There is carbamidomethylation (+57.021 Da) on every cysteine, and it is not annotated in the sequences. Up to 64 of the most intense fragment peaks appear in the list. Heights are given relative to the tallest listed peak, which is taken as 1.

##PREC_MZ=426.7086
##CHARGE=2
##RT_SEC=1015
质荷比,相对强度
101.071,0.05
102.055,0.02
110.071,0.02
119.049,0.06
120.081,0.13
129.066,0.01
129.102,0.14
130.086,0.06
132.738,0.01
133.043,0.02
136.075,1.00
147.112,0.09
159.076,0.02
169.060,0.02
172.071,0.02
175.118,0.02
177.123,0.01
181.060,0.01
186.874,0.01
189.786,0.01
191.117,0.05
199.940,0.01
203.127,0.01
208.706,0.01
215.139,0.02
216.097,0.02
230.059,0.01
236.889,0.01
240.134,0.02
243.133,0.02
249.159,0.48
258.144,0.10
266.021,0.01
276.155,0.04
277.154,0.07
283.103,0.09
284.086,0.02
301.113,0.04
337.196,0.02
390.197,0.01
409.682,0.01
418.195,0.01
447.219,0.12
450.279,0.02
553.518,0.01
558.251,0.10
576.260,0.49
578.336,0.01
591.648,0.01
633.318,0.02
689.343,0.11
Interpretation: YIEGNEK [85%] / YLEGNEK [10%]
These differ only by I and L, which have the same mass.
Mods: none | Elemental formula: C37H57N9O14 | Precursor mass error: +0.2 ppm | Matched intensity: 82% | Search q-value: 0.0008 | Specificity: one end was not made by the enzyme | Residues the ladder does not order: none
Explained peaks, taking the likeliest candidate: [(102.055, "imm(E)"), (129.102, "y1-H2O"), (130.086, "y1-NH3"), (136.075, "imm(Y)"), (147.112, "y1"), (172.071, "int. GN"), (215.139, "int. IE-CO"), (243.133, "int. IE"), (249.159, "a2"), (258.144, "y2-H2O"), (276.155, "y2"), (277.154, "b2"), (283.103, "int. EGN-H2O"), (301.113, "int. EGN"), (390.197, "y3"), (418.195, "prec-NH3++"), (447.219, "y4"), (558.251, "y5-H2O"), (576.260, "y5"), (689.343, "y6")]

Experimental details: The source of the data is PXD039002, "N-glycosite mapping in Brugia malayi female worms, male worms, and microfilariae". Organism of origin: Brugia malayi. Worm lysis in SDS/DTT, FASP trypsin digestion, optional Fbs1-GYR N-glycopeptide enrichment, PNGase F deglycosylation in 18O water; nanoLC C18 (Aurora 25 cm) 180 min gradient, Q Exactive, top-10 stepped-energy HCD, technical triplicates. Sample conditions: material: whole worms; time: adult female; treatment: PNGase F deglycosylation in 18O water; extract: total tryptic peptides (no enrichment). Peptides were produced with trypsin as the protease. Instrument: Q Exactive (fragmentation by HCD).